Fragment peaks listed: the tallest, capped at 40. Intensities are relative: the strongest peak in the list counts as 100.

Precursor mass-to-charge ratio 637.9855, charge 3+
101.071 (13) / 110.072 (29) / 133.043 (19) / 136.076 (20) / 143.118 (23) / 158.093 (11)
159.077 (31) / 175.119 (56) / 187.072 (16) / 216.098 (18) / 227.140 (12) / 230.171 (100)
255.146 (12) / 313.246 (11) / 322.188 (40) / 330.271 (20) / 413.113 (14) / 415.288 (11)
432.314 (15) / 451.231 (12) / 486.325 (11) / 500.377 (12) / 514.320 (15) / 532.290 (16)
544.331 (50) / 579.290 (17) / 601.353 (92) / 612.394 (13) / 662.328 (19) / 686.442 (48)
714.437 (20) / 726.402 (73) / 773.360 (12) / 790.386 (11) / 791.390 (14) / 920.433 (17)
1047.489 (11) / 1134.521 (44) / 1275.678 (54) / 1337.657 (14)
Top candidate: DAK(tmt)GISQEQM(ox)QEFR
Estimated confidence: secure
Modified residues: a TMT 6/10/11-plex tag on K3 and oxidation on M10 | Molecular formula: C77[13C]4H131N22[15N]O28S | Precursor error: -0.7 ppm | Matched intensity: 58% | Backbone bonds with an ion: 8 of 13 | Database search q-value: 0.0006 | From protein: Alpha-actinin-4 (ACTN4, O43707) | Location: 758-771 | Protein's organism: Homo sapiens | Observed mass: 1910.935 Da | Order taken from the database: D1-A2, S6-M10
Fragment ions:
immonium Q: 101.071
y1-NH3: 158.093
a2: 159.077
y1: 175.119
b2: 187.072
whole tag: 230.171
y2: 322.188
y3: 451.231
internal AK(tmt)G: 486.325
b3: 544.331
y4: 579.290
b4: 601.353
y5-CH4SO: 662.328
a5: 686.442
b5: 714.437
y6-CH4SO: 790.386
y8-CH4SO: 1047.489
y9-CH4SO: 1134.521

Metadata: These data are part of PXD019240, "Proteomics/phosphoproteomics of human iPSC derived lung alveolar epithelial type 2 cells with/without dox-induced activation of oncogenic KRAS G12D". Sample: Homo sapiens. Sample details: strain: iPSC line with NKX2-1 GFP and SFTPC tdTomato reporters; material: iPSC-derived alveolar epithelial type 2 cells; genotype: doxycycline-inducible KRAS G12D in AAVS1; extract: whole proteome; tmt mix: doxycycline vs vehicle. Digestion: trypsin. Measurements were performed with Q Exactive HF-X as the instrument. Charge deconvolution was applied to those fragments whose charge was readable.